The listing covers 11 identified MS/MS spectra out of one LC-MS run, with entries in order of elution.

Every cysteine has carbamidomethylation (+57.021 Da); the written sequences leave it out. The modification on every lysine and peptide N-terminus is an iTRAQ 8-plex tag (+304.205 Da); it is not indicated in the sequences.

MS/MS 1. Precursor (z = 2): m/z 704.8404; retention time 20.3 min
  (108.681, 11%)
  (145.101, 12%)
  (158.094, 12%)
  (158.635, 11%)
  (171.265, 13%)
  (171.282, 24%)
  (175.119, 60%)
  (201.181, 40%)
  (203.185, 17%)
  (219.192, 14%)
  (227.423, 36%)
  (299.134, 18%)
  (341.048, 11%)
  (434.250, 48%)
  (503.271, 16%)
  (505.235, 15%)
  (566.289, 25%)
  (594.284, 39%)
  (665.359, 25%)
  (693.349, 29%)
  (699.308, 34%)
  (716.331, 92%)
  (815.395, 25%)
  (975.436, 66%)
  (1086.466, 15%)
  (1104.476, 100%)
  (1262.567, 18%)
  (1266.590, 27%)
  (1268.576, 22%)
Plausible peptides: {"ECVPNSNER": "almost certain"}
Assigned peaks:
m/z 158.094: y(1)-NH3+
m/z 175.119: y(1)+
m/z 299.134: PNS internal
m/z 434.250: b(1)+
m/z 505.235: y(4)+
m/z 566.289: a(2)+
m/z 594.284: b(2)+
m/z 665.359: a(3)+
m/z 693.349: b(3)+
m/z 699.308: y(6)-NH3+
m/z 716.331: y(6)+
m/z 815.395: y(7)+
m/z 975.436: y(8)+

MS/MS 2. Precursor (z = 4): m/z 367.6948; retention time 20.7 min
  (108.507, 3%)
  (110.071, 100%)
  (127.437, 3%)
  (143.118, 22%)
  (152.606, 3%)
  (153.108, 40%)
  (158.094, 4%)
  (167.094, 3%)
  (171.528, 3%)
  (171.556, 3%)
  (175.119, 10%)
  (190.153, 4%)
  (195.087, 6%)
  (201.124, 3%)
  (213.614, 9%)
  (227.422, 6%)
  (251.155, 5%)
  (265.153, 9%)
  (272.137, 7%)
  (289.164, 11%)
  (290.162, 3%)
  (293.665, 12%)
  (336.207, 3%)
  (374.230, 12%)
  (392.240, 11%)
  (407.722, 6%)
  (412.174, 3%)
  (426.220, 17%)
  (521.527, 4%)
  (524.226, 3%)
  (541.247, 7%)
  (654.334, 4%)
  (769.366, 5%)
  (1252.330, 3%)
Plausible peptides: {"SHGIDLDHNR": "almost certain"}
Assigned peaks:
m/z 110.071: immonium H
m/z 158.094: y(1)-NH3+
m/z 167.094: HG-CO internal
m/z 175.119: y(1)+
m/z 195.087: HG internal
m/z 213.614: y(3)++
m/z 265.153: b(2)++
m/z 272.137: y(2)-NH3+
m/z 289.164: y(2)+
m/z 293.665: b(3)++
m/z 392.240: b(1)+
m/z 407.722: b(5)++
m/z 426.220: y(3)+
m/z 524.226: y(4)-NH3+
m/z 541.247: y(4)+
m/z 654.334: y(5)+
m/z 769.366: y(6)+

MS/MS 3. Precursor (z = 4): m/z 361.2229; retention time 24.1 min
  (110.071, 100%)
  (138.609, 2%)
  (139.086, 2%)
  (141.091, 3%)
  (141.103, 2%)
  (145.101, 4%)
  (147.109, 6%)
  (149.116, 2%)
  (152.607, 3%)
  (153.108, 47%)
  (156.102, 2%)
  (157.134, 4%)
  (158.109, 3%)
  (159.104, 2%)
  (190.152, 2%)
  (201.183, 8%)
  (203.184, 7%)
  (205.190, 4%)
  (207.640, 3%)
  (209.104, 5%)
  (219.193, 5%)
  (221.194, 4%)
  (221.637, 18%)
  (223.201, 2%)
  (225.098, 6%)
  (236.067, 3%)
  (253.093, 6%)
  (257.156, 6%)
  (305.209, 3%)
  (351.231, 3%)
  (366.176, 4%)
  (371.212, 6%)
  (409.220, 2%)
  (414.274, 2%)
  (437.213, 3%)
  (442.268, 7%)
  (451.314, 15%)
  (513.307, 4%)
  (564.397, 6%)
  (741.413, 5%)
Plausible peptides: {"HAIDHLK": "almost certain"}
Assigned peaks:
m/z 110.071: immonium H
m/z 221.637: b(1)++
m/z 225.098: DH-CO internal
m/z 253.093: DH internal
m/z 257.156: b(2)++
m/z 305.209: cleaved tag
m/z 351.231: y(3)++
m/z 366.176: IDH internal
m/z 371.212: b(4)++
m/z 414.274: a(1)+
m/z 437.213: AIDH internal
m/z 442.268: b(1)+
m/z 451.314: y(1)+
m/z 513.307: b(2)+
m/z 564.397: y(2)+
m/z 741.413: b(4)+

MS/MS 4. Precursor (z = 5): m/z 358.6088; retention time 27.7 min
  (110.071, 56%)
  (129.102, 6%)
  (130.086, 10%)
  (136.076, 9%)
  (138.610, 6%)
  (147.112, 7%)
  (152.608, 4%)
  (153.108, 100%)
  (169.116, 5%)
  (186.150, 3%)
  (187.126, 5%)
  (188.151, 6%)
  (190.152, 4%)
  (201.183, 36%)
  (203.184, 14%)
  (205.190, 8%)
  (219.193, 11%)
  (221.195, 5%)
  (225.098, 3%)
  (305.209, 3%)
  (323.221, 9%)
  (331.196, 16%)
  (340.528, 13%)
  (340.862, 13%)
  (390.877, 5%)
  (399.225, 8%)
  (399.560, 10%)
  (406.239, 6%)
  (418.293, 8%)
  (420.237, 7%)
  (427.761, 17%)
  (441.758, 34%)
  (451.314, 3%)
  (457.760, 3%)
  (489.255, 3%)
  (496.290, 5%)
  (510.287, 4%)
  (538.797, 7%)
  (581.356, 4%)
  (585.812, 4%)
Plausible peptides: {"IYHSHIDAPK": "highly likely"}
Assigned peaks:
m/z 110.071: immonium H
m/z 136.076: immonium Y
m/z 305.209: cleaved tag
m/z 390.877: b(7)+++
m/z 418.293: b(1)+
m/z 451.314: y(1)+
m/z 581.356: b(2)+
m/z 585.812: b(7)++

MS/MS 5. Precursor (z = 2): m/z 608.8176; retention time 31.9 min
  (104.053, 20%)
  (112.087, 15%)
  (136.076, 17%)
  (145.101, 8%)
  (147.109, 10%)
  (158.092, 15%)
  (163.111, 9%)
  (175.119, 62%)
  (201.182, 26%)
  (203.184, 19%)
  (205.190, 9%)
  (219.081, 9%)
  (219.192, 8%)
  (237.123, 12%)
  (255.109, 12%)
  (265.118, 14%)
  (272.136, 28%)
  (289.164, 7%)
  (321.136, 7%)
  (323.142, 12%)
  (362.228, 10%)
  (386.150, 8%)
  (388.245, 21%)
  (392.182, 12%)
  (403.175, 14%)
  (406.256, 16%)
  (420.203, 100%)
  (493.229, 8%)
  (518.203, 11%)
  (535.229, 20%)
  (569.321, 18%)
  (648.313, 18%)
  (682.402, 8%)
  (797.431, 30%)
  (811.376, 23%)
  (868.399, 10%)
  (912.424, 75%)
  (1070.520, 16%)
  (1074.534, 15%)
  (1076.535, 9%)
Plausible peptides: {"TYLDMNR": "almost certain"}
Assigned peaks:
m/z 104.053: immonium M
m/z 112.087: immonium R-NH3
m/z 136.076: immonium Y
m/z 158.092: y(1)-NH3+
m/z 175.119: y(1)+
m/z 272.136: y(2)-NH3+
m/z 289.164: y(2)+
m/z 392.182: YLD internal
m/z 403.175: y(3)-NH3+
m/z 406.256: b(1)+
m/z 420.203: y(3)+
m/z 518.203: y(4)-NH3+
m/z 535.229: y(4)+
m/z 569.321: b(2)+
m/z 648.313: y(5)+
m/z 682.402: b(3)+
m/z 797.431: b(4)+
m/z 811.376: y(6)+

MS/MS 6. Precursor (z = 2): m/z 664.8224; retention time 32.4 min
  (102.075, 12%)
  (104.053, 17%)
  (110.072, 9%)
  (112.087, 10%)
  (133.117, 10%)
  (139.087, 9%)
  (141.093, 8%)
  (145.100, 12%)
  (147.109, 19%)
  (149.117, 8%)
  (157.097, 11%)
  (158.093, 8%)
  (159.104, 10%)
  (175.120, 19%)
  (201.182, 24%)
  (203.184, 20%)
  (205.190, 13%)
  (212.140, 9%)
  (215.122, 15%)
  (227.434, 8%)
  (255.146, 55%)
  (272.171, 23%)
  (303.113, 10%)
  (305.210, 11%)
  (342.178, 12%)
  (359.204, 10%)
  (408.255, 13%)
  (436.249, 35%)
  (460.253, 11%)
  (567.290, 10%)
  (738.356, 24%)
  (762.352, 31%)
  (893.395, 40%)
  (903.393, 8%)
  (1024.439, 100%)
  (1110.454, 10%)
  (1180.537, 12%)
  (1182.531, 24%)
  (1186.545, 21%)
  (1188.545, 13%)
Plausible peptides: {"MMGNMTSPR": "almost certain"}
Assigned peaks:
m/z 104.053: immonium M
m/z 112.087: immonium R-NH3
m/z 158.093: y(1)-NH3+
m/z 175.120: y(1)+
m/z 255.146: y(2)-NH3+
m/z 272.171: y(2)+
m/z 303.113: MGN internal
m/z 305.210: cleaved tag
m/z 342.178: y(3)-NH3+
m/z 359.204: y(3)+
m/z 408.255: a(1)+
m/z 436.249: b(1)+
m/z 460.253: y(4)+
m/z 567.290: b(2)+
m/z 738.356: b(4)+
m/z 762.352: y(7)+
m/z 893.395: y(8)+

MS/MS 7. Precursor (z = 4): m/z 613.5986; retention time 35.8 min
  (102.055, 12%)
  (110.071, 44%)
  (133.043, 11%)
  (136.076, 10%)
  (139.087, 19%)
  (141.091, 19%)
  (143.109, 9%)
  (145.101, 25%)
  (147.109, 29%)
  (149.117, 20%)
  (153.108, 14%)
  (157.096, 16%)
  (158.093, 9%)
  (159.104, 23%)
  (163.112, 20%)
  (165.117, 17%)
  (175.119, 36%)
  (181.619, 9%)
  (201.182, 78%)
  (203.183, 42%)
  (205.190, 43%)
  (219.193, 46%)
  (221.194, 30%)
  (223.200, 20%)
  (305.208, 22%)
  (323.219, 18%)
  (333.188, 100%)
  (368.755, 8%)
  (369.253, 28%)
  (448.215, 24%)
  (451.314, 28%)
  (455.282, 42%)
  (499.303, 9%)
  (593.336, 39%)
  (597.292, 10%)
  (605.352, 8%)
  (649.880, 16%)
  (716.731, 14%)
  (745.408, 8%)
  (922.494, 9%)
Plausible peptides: {"KGDFELLCKDGTR": "almost certain"}
Assigned peaks:
m/z 102.055: immonium E
m/z 133.043: immonium C(cam)
m/z 158.093: y(1)-NH3+
m/z 175.119: y(1)+
m/z 333.188: y(3)+
m/z 448.215: y(4)+
m/z 455.282: b(3)++
m/z 593.336: b(5)++
m/z 605.352: KDG internal
m/z 649.880: b(6)++

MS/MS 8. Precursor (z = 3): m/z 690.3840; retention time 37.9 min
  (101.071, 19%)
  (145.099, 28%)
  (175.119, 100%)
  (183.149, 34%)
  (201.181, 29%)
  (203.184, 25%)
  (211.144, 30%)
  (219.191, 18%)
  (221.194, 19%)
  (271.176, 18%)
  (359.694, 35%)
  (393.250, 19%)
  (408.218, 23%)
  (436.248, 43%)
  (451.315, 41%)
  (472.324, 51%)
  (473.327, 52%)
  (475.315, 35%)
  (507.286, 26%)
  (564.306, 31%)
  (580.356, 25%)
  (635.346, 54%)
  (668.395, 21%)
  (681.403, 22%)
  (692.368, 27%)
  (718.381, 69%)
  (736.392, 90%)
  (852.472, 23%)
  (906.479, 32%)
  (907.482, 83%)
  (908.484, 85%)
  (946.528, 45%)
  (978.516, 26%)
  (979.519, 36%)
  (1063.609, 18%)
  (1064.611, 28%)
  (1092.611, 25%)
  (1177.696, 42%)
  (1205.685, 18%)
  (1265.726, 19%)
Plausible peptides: {"MAGATPLVTAGSQEK": "almost certain"}
Assigned peaks:
m/z 101.071: immonium Q
m/z 436.248: b(1)+
m/z 451.315: y(1)+
m/z 507.286: b(2)+
m/z 564.306: b(3)+
m/z 580.356: y(2)+
m/z 635.346: b(4)+
m/z 718.381: b(5)-H2O+
m/z 736.392: b(5)+
m/z 852.472: y(5)+
m/z 906.479: y(6)-NH3+
m/z 946.528: b(7)+

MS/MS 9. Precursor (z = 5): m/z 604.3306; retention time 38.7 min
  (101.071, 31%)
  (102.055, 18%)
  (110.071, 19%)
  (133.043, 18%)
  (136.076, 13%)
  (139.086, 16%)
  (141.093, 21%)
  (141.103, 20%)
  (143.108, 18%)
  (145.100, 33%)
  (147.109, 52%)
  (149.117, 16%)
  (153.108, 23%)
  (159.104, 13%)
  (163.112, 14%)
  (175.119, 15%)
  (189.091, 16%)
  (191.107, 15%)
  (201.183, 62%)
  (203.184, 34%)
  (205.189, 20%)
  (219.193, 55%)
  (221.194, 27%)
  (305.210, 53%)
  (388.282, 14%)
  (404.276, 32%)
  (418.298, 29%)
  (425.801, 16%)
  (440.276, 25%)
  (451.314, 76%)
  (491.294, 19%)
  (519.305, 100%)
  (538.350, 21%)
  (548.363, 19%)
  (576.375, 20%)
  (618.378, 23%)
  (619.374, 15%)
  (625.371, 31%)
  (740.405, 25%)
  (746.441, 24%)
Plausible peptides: {"VDVQAGGCEGKLELNVDSSK": "highly likely"}
Assigned peaks:
m/z 101.071: immonium Q
m/z 102.055: immonium E
m/z 133.043: immonium C(cam)
m/z 305.210: cleaved tag
m/z 404.276: b(1)+
m/z 451.314: y(1)+
m/z 519.305: b(2)+
m/z 538.350: y(2)+
m/z 618.378: b(3)+
m/z 625.371: y(3)+
m/z 740.405: y(4)+
m/z 746.441: b(4)+

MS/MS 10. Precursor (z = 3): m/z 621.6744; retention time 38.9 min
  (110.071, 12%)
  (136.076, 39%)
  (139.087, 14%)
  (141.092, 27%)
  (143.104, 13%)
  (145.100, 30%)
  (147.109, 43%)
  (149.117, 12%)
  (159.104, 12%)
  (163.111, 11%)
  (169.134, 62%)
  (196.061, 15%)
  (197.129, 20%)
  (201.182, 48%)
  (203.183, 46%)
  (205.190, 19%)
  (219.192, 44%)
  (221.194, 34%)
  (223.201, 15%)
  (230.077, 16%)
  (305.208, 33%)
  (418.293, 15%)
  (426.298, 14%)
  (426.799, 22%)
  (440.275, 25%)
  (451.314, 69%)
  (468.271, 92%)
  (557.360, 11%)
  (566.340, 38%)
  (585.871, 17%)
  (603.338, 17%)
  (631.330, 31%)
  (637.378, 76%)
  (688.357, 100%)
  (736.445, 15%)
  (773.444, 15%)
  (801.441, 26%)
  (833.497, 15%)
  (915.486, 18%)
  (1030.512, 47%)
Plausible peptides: {"YYGINDPVADK": "almost certain"}
Assigned peaks:
m/z 136.076: immonium Y
m/z 169.134: PV-CO internal
m/z 197.129: PV internal
m/z 230.077: ND internal
m/z 305.208: cleaved tag
m/z 440.275: a(1)+
m/z 451.314: y(1)+
m/z 468.271: b(1)+
m/z 566.340: y(2)+
m/z 603.338: a(2)+
m/z 631.330: b(2)+
m/z 637.378: y(3)+
m/z 688.357: b(3)+
m/z 736.445: y(4)+
m/z 773.444: a(4)+
m/z 801.441: b(4)+
m/z 833.497: y(5)+
m/z 915.486: b(5)+
m/z 1030.512: b(6)+

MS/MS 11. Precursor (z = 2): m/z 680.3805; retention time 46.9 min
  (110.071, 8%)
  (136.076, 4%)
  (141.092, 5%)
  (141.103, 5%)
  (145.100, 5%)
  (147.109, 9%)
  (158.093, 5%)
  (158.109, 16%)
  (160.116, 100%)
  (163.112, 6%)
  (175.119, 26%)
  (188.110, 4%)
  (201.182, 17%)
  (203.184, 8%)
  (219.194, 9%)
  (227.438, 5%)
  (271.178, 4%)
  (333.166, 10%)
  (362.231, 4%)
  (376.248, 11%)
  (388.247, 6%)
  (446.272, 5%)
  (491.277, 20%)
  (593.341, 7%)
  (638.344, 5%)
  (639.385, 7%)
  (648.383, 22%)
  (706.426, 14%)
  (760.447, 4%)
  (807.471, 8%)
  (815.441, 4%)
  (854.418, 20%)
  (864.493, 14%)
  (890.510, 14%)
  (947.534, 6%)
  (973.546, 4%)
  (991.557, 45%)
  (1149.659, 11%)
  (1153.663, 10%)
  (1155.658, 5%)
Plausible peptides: {"TM[Oxidation]TLFSALR": "highly likely"}
Assigned peaks:
m/z 158.093: y(1)-NH3+
m/z 175.119: y(1)+
m/z 271.178: y(2)-NH3+
m/z 446.272: y(4)+
m/z 593.341: y(5)+
m/z 648.383: parent-CH4SO++
m/z 706.426: y(6)+
m/z 807.471: y(7)+
m/z 890.510: y(8)-CH4SO+

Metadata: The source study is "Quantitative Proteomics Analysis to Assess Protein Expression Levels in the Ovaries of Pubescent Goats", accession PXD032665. Sample origin: Capra hircus. Sample details: strain: Anhui white goat; material: ovary; itraq mix: prepubertal and pubertal ovaries. Proteolytic enzyme: trypsin. The peptides were measured on Q Exactive HF.